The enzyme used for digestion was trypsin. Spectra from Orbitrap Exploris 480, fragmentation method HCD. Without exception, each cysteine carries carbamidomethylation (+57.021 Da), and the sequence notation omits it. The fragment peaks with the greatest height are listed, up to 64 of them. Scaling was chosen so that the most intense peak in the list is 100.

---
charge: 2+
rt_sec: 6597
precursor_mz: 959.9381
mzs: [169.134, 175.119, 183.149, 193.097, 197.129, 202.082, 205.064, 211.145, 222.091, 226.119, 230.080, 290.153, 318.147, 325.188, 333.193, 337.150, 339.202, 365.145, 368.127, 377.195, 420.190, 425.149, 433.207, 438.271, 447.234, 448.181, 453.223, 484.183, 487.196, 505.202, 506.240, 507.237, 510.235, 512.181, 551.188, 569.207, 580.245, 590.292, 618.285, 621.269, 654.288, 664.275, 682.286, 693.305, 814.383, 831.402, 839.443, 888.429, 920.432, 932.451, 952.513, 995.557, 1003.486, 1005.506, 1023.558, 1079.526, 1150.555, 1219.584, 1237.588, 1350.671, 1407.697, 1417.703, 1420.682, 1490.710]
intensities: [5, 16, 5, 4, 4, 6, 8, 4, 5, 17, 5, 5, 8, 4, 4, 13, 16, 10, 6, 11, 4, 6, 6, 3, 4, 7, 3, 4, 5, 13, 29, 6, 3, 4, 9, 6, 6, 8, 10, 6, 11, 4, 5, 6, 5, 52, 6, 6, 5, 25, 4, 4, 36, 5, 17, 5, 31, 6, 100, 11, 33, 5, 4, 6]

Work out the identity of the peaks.
175.119 y1; 377.195 y3; 506.240 y4; 621.269 y5; 831.402 y7; 932.451 y8; 1003.486 y9; 1150.555 y10; 1237.588 y11; 1350.671 y12; 1407.697 y13; 202.082 b3; 365.145 b4; 512.181 b5; 569.207 b6; 682.286 b7; 814.383 y7-NH3; 1219.584 y11-H2O; 448.181 b5-CH4SO; 505.202 b6-CH4SO; 551.188 b6-H2O; 618.285 b7-CH4SO; 664.275 b7-H2O; 337.150 a4; 484.183 a5; 654.288 a7; 183.149 int. PI-CO; 205.064 int. M(+15.99)G; 211.145 int. PI; 318.147 int. M(+15.99)GI; 368.127 int. GYM(+15.99); 425.149 int. GGYM(+15.99)

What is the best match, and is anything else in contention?
  SGGYM(+15.99)GISFATPIDEAMR 99%
Likely co-fragmented peptide: LSAQRPADLAPLQVCIQVNISNEDTK (3+, m/z 960.83): 693.305 y6; 920.432 y8; 1023.558 b10; 1420.682 y12